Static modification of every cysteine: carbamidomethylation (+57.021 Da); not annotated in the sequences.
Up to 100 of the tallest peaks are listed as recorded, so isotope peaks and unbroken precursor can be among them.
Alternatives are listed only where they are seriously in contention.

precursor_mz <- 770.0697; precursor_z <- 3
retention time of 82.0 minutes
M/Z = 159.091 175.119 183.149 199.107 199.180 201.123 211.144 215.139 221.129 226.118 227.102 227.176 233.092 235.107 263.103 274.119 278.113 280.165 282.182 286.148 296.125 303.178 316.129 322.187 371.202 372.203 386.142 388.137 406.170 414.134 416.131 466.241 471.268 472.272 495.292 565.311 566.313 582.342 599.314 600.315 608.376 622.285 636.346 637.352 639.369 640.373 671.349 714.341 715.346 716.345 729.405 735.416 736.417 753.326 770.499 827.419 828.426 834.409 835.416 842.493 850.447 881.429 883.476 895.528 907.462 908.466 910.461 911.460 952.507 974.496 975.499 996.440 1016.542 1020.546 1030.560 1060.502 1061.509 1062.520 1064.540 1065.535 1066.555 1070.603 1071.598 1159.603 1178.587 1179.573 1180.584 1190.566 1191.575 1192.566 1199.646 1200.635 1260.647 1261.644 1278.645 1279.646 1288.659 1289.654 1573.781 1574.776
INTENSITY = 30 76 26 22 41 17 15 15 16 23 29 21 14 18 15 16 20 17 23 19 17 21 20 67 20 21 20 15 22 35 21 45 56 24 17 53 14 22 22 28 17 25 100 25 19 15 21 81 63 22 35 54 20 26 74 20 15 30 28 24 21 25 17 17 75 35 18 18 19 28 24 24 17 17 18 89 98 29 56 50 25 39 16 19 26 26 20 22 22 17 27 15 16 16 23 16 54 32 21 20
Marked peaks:
| m/z | ion |
|---|---|
| 175.119 | y1 |
| 303.178 | y3 |
| 466.241 | y4 |
| 565.311 | y5 |
| 636.346 | y6 |
| 735.416 | y7 |
| 850.447 | y8 |
| 907.462 | y9 |
| 1020.546 | y10 |
| 1278.645 | y12 |
| 278.113 | b2 |
| 406.170 | b3 |
| 1030.560 | b8 |
| 1159.603 | b9 |
| 1288.659 | b10 |
| 1573.781 | b13 |
| 286.148 | y3-NH3 |
| 1064.540 | y19-NH3²⁺ |
| 388.137 | internal EEE |
| 566.313 | y5 13C |
| 637.352 | y6 13C |
| 736.417 | y7 13C |
| 908.466 | y9 13C |
| 1279.646 | y12 13C |
| 1289.654 | b10 13C |
| 1574.776 | b13 13C |
Suggested sequence: YNQLIRIEEELGDVAVYAGR - confident
PTMs: none; Monoisotopic mass: 2307.1859 Da; Share of listed intensity explained: 31%; Bond coverage: 13 of 19; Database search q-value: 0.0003; Precursor neutral mass: 2307.187 Da; Residues whose order the peaks leave open: Y1-N2, L4-E8, A18-G19

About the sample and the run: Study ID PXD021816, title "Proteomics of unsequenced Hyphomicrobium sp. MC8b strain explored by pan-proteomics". Species: Hyphomicrobium sp. MC8b. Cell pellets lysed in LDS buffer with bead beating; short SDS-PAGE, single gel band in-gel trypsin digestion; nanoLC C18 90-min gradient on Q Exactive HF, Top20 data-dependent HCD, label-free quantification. Recorded for this sample: strain: MC8b; material: cells; medium: mineral minimal medium; time: exponential phase; genome: PRJEB40967. Proteins were digested with trypsin. Spectra were acquired on Q Exactive HF.